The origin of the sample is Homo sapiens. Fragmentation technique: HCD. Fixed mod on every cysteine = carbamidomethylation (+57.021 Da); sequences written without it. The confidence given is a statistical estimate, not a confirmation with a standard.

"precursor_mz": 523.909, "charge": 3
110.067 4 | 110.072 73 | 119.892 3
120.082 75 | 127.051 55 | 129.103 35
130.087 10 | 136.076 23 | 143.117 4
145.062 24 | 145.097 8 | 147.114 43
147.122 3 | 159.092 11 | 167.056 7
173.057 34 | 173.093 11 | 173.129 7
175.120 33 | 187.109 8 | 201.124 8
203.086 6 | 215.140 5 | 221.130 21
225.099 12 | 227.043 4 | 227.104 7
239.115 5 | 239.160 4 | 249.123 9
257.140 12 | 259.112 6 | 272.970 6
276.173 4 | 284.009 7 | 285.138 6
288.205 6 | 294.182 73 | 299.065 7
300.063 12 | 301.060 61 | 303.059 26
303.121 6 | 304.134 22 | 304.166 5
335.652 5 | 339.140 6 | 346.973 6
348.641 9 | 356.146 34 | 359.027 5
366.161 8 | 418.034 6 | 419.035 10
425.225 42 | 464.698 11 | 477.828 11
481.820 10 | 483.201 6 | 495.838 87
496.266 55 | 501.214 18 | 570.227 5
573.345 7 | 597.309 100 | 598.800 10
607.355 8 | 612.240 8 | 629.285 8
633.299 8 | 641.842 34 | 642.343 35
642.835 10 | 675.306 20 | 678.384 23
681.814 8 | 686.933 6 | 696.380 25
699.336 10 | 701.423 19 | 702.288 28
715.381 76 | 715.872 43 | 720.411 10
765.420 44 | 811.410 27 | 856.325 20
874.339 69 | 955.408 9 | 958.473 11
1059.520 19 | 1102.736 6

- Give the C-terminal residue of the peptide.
  Lysine (K).

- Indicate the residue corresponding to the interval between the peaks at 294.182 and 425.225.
  A residue mass of 131.040, that of methionine (M), matches the observed gap of 131.043.

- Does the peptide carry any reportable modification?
  No reportable modification.

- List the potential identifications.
  GDNSHTFDVTAMFK, near certain

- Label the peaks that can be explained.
  147.114 (y1); 294.182 (y2); 425.225 (y3); 496.266 (y4); 597.309 (y5); 696.380 (y6); 811.410 (y7); 958.473 (y8); 1059.520 (y9); 598.800 (y10++); 699.336 (y12++); 173.057 (b2); 612.240 (b6); 874.339 (b8); 129.103 (y1-H2O); 130.087 (y1-NH3); 276.173 (y2-H2O); 633.299 (y11-H2O++); 856.325 (b8-H2O); 955.408 (b9-H2O); 145.062 (a2); 145.097 (int(TA-CO)); 173.093 (int(TA)); 173.129 (int(VT-CO)); 201.124 (int(VT)); 203.086 (int(AM)); 221.130 (int(TF-CO)); 225.099 (int(SH)); 239.115 (int(HT)); 249.123 (int(TF)); 304.134 (int(TAM)); 501.214 (int(HTFD)); 110.072 (imm(H)); 120.082 (imm(F))

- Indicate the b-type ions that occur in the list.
  b2, b6 and b8.

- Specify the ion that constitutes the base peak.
  m/z: 597.309 | Ion: y5 | Description: the last 5 residues (TAMFK), charge 1+

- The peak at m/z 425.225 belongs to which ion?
  Ion: y3. m/z: 425.225. Corresponds to the last 3 residues (MFK), charge 1+.

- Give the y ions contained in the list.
  y1, y2, y3, y4, y5, y6, y7, y8, y9, y10 and y12.